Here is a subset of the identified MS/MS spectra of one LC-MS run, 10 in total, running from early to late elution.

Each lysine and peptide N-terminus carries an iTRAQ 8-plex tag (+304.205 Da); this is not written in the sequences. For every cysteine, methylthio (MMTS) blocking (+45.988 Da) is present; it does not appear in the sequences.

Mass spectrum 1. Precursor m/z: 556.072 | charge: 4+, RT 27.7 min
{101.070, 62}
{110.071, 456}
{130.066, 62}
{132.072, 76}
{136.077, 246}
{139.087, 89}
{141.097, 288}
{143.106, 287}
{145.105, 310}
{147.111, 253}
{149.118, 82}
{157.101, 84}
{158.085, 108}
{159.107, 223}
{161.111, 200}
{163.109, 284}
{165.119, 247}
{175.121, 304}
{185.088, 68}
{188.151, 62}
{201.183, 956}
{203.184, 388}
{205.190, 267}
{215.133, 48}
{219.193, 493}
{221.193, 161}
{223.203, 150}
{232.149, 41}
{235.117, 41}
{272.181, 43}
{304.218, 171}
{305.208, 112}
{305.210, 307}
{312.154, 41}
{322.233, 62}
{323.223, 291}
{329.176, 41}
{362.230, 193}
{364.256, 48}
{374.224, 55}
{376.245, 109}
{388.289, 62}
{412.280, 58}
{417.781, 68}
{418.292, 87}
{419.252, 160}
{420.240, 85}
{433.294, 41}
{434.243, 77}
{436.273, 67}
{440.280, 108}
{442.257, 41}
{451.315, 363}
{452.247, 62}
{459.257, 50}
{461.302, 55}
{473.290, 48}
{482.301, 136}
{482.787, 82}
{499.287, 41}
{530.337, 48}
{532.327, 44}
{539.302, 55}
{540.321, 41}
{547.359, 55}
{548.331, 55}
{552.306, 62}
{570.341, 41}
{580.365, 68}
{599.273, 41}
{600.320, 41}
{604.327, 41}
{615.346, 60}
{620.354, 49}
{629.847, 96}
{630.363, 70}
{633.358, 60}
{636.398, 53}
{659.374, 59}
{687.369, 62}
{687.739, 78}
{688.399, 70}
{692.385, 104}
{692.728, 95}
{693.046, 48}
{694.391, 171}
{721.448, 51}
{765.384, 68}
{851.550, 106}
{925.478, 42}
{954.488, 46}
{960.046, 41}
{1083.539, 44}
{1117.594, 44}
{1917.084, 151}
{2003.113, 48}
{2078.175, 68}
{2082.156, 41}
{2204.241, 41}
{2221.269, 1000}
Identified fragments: 175.121: y1 +R, 304.218: y2²⁺ +K, 721.448: y3 +N, 417.781: y4²⁺ +I, 482.301: y5²⁺ +E, 604.327: y7²⁺ +ED, 419.252: b1 +N, 851.550: b2 +K, 629.847: b5²⁺ +YED, 473.290: y5-H2O²⁺, 2221.269: precursor, 136.077: imm(Y), 305.210: tag ion
Shortlist:
1. NKYEDEINKR [very likely, 90%]

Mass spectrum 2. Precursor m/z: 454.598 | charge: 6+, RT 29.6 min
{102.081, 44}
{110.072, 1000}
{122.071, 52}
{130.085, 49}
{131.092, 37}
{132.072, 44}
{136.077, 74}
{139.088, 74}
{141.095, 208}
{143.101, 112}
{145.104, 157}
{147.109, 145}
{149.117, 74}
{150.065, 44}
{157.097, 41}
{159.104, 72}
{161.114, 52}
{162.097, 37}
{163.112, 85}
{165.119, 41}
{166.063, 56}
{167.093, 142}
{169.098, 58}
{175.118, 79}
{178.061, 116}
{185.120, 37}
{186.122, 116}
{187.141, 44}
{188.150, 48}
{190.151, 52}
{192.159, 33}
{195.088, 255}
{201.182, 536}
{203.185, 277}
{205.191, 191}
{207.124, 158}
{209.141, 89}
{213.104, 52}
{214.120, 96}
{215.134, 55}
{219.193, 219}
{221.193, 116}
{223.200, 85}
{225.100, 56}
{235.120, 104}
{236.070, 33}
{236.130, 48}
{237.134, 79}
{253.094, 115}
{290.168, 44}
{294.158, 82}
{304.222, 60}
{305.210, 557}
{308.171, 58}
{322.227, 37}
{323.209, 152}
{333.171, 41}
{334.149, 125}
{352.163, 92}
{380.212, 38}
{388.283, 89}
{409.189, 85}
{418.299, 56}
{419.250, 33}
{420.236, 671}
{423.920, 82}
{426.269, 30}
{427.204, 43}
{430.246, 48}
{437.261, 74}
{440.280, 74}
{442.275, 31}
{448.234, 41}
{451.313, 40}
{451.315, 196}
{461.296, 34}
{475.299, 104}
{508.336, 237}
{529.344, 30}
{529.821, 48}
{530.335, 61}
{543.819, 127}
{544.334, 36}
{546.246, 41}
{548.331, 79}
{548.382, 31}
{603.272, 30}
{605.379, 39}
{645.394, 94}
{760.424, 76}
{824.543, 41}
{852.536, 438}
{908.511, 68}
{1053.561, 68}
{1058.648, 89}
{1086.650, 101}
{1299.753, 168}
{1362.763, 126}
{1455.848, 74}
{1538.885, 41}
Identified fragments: 451.315: y1 +K, 508.336: y2 +G, 645.394: y3 +H, 323.209: y3²⁺, 760.424: y4 +D, 430.246: y5²⁺ +V, 1053.561: y7 +GH, 420.236: b1 +D, 852.536: b2 +K, 475.299: b3²⁺ +P, 1086.650: b4 +H, 543.819: b4²⁺, 1299.753: b6 +VN, 1455.848: b8 +VG, 1538.885: b9-H2O, 824.543: a2, 1058.648: a4, 308.171: int. IGH, 110.072: imm(H), 305.210: tag ion
Shortlist:
1. DKPHVNVGTIGHVDHGK [near certain, 99%]

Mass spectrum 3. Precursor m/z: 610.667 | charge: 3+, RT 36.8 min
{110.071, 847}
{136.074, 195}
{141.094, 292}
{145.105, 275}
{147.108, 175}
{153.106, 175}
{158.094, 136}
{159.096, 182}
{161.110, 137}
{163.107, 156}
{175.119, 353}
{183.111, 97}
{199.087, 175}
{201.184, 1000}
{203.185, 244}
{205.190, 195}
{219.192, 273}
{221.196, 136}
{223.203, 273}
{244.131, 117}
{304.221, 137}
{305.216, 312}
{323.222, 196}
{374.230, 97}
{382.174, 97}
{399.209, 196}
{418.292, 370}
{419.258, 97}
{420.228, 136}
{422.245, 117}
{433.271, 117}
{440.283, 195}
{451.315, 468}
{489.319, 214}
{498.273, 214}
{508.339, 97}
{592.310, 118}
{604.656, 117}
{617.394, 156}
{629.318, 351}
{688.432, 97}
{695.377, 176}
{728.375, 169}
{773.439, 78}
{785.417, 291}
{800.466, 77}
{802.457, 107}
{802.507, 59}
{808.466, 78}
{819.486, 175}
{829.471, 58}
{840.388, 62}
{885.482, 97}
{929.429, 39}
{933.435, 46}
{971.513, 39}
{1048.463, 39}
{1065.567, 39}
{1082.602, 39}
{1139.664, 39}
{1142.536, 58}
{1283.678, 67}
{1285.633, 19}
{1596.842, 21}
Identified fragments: 175.119: y1 +R, 399.209: y3 +SH, 498.273: y4 +V, 629.318: y5 +M, 728.375: y6 +V, 785.417: y7 +G, 1142.536: y10 +NGW, 418.292: b1 +L, 617.394: b3 +AQ, 688.432: b4 +A, 802.457: b5 +N, 158.094: y1-NH3, 604.656: precursor-H2O³⁺, 110.071: imm(H)
Shortlist:
1. LAQANGWGVMVSHR [very likely, 90%]

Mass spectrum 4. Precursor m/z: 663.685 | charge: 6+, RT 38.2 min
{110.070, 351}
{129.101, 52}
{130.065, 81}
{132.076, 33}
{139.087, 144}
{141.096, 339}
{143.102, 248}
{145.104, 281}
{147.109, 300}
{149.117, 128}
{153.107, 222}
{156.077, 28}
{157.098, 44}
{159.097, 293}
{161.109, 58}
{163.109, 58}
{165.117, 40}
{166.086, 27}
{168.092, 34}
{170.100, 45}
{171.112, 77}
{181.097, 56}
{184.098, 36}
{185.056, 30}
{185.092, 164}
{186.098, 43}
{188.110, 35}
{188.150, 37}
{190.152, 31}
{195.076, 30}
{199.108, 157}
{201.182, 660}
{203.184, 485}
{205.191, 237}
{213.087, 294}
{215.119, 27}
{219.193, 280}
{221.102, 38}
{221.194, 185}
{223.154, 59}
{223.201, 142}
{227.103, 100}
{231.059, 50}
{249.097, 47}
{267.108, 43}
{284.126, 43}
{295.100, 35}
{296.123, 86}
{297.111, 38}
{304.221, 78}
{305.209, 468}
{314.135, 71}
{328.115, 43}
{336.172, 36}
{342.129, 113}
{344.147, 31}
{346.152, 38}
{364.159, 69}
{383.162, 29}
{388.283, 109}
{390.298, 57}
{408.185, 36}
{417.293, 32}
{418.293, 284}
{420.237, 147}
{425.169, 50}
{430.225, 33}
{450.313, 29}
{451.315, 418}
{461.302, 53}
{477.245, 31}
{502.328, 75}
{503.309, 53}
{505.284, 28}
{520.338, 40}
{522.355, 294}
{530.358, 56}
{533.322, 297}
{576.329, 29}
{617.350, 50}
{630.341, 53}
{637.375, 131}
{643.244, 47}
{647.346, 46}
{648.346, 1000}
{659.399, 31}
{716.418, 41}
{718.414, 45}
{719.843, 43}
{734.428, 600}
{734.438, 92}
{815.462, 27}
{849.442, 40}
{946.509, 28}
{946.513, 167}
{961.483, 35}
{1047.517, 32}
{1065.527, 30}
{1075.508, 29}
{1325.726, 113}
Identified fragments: 451.315: y1 +K, 522.355: y2 +A, 637.375: y3 +D, 734.438: y4 +P, 946.513: y6 +PD, 1325.726: y9 +EHI, 418.293: b1 +I, 533.322: b2 +D, 648.346: b3 +D, 961.483: b6 +PTD, 716.418: y4-H2O, 630.341: b3-H2O, 390.298: a1, 284.126: int. PDA, 296.123: int. DPT-H2O, 314.135: int. DPT, 328.115: int. DDP, 342.129: int. PED, 346.152: int. PEH-H2O, 364.159: int. PEH, 425.169: int. PDPD, 477.245: int. PEHI, 659.399: int. KPE, 849.442: int. DWDK, 110.070: imm(H)
Shortlist:
1. IDDPTDSKPEDWDKPEHIPDPDAK [very likely, 90%]

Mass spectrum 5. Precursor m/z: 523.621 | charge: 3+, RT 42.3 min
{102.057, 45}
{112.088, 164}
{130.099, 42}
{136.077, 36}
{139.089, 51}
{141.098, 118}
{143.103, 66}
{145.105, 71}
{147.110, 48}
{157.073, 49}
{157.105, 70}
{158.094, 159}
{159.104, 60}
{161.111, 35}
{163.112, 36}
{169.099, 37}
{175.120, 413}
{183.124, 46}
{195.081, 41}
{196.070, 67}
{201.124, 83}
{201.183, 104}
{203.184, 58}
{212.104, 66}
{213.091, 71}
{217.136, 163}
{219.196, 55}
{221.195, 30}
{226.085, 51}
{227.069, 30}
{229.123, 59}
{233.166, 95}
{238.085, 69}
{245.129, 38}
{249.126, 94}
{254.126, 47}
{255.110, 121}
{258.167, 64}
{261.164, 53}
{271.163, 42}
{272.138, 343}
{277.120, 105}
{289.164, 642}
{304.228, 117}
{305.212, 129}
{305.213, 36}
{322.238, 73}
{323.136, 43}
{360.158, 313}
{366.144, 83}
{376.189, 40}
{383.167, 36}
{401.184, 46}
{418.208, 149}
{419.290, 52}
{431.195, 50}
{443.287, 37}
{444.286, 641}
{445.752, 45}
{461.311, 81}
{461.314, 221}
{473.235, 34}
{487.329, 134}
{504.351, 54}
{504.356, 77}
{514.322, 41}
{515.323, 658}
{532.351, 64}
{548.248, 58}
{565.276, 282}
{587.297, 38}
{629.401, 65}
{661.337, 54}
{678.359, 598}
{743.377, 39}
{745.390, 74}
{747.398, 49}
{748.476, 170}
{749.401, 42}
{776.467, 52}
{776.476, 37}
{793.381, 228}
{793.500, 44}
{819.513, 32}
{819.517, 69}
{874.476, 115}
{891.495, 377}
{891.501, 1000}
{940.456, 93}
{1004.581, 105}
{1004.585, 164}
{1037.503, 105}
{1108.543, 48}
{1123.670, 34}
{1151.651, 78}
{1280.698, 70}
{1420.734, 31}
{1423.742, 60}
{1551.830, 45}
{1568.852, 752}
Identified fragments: 175.120: y1 +R, 289.164: y2 +N, 418.208: y3 +E, 565.276: y4 +F, 678.359: y5 +L, 793.381: y6 +D, 940.456: y7 +F, 1037.503: y8 +P, 1108.543: y9 +A, 461.314: b1 +R, 532.351: b2 +A, 629.401: b3 +P, 776.476: b4 +F, 891.501: b5 +D, 1004.581: b6 +L, 1151.651: b7 +F, 1280.698: b8 +E, 158.094: y1-NH3, 272.138: y2-NH3, 401.184: y3-NH3, 548.248: y4-NH3, 661.337: y5-NH3, 515.323: b2-NH3, 258.167: b2-NH3²⁺, 874.476: b5-NH3, 504.356: a2, 748.476: a4, 1568.852: precursor, 169.099: int. AP, 217.136: int. PF-CO, 245.129: int. PF, 249.126: int. FE-CO, 277.120: int. FE, 360.158: int. PFD, 376.189: int. FDL, 431.195: int. APFD, 102.057: imm(E), 112.088: imm(R-NH3), 305.213: tag ion
Shortlist:
1. RAPFDLFENR [near certain, 99%]

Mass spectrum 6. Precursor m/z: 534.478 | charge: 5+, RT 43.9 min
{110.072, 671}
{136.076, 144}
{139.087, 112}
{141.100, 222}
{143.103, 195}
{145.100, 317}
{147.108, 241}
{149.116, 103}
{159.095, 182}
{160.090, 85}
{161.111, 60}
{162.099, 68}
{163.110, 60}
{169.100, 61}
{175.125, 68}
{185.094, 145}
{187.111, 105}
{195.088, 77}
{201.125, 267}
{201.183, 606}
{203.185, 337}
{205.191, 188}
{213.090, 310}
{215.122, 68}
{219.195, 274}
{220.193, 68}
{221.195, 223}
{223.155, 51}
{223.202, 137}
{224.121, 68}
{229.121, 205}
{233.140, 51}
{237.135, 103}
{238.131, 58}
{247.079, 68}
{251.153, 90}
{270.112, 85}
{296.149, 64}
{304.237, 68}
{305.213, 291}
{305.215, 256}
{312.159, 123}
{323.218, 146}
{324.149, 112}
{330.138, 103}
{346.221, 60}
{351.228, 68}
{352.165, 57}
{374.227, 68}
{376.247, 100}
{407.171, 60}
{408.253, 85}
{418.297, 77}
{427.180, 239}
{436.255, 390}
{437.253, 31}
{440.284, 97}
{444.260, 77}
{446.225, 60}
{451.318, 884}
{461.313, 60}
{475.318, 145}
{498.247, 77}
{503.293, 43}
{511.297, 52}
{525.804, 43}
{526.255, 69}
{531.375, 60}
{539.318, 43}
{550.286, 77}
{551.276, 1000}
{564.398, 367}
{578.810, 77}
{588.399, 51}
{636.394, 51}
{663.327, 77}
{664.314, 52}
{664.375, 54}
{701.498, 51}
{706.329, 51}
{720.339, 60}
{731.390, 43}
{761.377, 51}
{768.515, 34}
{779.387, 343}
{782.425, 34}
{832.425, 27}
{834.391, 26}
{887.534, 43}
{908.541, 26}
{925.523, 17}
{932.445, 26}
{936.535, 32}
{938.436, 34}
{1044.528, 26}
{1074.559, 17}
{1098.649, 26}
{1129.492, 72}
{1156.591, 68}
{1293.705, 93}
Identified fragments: 451.318: y1 +K, 564.398: y2 +L, 351.228: y3²⁺ +H, 887.534: y4 +W, 1293.705: y8, 436.255: b1 +M, 551.276: b2 +D, 664.375: b3 +I, 779.387: b4 +D, 761.377: b4-H2O, 832.425: b5-H2O, 408.253: a1, 427.180: int. PDVD, 110.072: imm(H), 159.095: imm(W), 305.213: tag ion
Shortlist:
1. MDIDAPDVDVHGPDWHLK [near certain, 99%]

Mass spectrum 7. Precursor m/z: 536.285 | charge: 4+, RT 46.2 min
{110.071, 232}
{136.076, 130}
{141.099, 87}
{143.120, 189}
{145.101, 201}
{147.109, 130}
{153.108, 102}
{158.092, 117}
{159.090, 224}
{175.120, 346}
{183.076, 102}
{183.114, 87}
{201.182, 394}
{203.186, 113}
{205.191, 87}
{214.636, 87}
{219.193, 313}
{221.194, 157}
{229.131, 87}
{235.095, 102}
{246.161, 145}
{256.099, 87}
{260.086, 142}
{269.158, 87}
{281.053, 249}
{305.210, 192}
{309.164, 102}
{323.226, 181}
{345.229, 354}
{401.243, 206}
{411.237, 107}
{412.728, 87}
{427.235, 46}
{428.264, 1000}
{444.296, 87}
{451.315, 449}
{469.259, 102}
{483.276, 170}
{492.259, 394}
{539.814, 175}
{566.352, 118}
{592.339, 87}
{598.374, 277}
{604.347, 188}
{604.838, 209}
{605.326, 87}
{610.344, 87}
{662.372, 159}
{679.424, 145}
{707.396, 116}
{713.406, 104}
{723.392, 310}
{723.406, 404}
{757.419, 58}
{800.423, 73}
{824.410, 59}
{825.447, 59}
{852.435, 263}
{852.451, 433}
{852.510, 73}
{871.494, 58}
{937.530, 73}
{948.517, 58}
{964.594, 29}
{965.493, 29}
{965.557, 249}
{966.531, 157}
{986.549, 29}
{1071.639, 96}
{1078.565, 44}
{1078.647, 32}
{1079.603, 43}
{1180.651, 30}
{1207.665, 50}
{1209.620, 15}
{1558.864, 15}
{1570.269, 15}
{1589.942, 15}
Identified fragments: 175.120: y1 +R, 246.161: y2 +A, 345.229: y3 +V, 492.259: y4 +M[Oxidation], 662.372: y6 +GI, 723.406: b3 +RFD, 852.451: b4 +E, 483.276: b5²⁺ +I, 539.814: b6²⁺ +L, 1207.665: b7 +E, 158.092: y1-NH3, 229.131: y2-NH3, 428.264: y4-CH4SO, 800.423: y8-CH4SO, 948.517: b5-NH3
Shortlist:
1. RFDEILEASDGIM[Oxidation]VAR [near certain, 99%]

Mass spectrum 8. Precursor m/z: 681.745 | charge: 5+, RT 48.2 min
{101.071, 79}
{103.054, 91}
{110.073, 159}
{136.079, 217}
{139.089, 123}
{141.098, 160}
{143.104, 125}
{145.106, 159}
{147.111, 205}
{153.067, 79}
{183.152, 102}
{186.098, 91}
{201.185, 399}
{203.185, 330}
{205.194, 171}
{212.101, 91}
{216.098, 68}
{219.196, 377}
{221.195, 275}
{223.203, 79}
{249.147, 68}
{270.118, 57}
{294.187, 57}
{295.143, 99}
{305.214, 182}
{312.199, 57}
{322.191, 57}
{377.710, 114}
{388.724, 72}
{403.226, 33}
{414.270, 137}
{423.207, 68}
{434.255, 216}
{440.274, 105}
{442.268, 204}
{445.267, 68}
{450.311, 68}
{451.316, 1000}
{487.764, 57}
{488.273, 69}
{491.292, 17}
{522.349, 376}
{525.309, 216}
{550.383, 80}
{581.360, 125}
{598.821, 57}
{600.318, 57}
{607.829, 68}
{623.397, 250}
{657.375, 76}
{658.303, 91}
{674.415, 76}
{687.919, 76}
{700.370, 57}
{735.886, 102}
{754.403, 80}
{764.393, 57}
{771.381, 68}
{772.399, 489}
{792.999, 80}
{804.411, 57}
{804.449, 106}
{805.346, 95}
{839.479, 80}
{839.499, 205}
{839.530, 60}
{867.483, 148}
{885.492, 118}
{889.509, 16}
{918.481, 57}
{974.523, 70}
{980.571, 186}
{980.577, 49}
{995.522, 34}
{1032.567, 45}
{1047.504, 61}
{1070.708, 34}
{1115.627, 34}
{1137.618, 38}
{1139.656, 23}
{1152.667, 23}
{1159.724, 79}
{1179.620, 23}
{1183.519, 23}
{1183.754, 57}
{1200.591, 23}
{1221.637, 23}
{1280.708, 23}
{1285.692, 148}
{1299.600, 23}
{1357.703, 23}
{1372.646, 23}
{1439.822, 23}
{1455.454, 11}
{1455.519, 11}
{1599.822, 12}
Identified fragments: 451.316: y1 +K, 522.349: y2 +A, 623.397: y3 +T, 772.399: y4 +C, 885.492: y5 +I, 1032.567: y6 +F, 1179.620: y7 +F, 442.268: b1 +H, 754.403: b5, 377.710: b5²⁺, 867.483: b6 +I, 434.255: b6²⁺, 980.577: b7 +L, 607.829: b9²⁺ +SM[Oxidation], 1285.692: b10 +A, 700.370: b11²⁺ +N, 735.886: b12²⁺ +A, 764.393: b13²⁺ +G, 525.309: b2-H2O, 598.821: b9-H2O²⁺, 804.411: b14-NH3²⁺, 414.270: a1, 839.499: a6, 212.101: int. GPG, 101.071: imm(Q), 110.073: imm(H), 305.214: tag ion
Shortlist:
1. HTGPGILSM[Oxidation]ANAGPNTNGSQFFICTAK [near certain, 99%]

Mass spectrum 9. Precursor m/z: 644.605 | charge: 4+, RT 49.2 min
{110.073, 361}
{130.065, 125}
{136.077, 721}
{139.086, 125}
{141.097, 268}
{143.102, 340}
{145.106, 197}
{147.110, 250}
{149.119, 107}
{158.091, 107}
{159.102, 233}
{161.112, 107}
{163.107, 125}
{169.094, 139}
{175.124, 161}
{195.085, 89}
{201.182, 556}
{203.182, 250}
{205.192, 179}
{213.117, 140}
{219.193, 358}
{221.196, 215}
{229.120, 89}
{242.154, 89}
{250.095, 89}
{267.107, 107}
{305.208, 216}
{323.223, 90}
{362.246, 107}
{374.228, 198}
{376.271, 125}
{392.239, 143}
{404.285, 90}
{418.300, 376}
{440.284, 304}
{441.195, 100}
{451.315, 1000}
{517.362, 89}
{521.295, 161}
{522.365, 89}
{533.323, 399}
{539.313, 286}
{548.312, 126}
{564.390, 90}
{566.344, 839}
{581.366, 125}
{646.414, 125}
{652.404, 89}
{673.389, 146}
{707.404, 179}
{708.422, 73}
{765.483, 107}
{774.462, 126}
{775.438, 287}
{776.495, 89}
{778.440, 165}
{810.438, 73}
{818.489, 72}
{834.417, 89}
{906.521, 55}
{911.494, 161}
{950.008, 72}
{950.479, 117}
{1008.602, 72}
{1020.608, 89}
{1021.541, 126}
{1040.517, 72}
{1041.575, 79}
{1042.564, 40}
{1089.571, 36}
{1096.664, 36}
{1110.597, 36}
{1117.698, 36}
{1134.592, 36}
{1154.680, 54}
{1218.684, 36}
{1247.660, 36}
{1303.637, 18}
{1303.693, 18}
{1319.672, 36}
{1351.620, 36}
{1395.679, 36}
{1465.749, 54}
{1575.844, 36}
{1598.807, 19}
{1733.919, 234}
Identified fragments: 451.315: y1 +K, 566.344: y2 +D, 404.285: b1 +V, 533.323: b2 +E, 646.414: b3 +L, 774.462: b4 +Q, 810.438: b11²⁺, 1733.919: b12 +N, 136.077: imm(Y)
Shortlist:
1. VELQELNDRFANYIDK [near certain, 99%]

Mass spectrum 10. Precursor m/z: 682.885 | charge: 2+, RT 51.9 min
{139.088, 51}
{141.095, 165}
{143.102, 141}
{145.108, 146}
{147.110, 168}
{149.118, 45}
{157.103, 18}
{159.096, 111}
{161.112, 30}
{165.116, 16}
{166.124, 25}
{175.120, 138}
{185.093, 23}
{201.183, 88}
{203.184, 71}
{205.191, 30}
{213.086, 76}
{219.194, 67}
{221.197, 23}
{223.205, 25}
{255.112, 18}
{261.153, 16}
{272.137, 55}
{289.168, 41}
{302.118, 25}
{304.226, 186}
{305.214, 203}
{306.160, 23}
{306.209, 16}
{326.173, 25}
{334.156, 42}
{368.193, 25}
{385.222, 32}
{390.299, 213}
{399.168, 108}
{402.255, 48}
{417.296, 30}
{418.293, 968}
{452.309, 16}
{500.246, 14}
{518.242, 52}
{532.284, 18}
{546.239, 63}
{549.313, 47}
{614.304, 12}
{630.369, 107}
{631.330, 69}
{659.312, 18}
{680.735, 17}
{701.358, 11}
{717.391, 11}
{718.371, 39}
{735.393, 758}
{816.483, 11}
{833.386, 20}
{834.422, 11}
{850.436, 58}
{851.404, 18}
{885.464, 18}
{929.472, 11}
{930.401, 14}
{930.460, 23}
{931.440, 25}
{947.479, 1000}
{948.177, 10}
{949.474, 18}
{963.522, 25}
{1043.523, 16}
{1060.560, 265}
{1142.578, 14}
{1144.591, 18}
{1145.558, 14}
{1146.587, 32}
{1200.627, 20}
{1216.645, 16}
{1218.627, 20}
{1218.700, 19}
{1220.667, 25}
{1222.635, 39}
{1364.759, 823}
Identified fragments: 175.120: y1 +R, 289.168: y2 +N, 549.313: y4 +FL, 735.393: y5 +W, 368.193: y5²⁺, 850.436: y6 +D, 947.479: y7 +P, 418.293: b1 +I, 630.369: b3 +PD, 963.522: b5 +WF, 272.137: y2-NH3, 385.222: y3-NH3, 532.284: y4-NH3, 718.371: y5-NH3, 833.386: y6-NH3, 929.472: y7-H2O, 930.460: y7-NH3, 390.299: a1, 1364.759: precursor, 185.093: int. PD-CO, 213.086: int. PD, 306.160: int. WF-CO, 334.156: int. WF, 399.168: int. PDW, 305.214: tag ion
Shortlist:
1. IPDWFLNR [near certain, 99%]

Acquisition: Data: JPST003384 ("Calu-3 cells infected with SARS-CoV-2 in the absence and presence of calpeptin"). Species sampled: Homo sapiens. The sample: strain: Calu-3; material: cells. enzyme=trypsin. Instrument = TripleTOF 5600.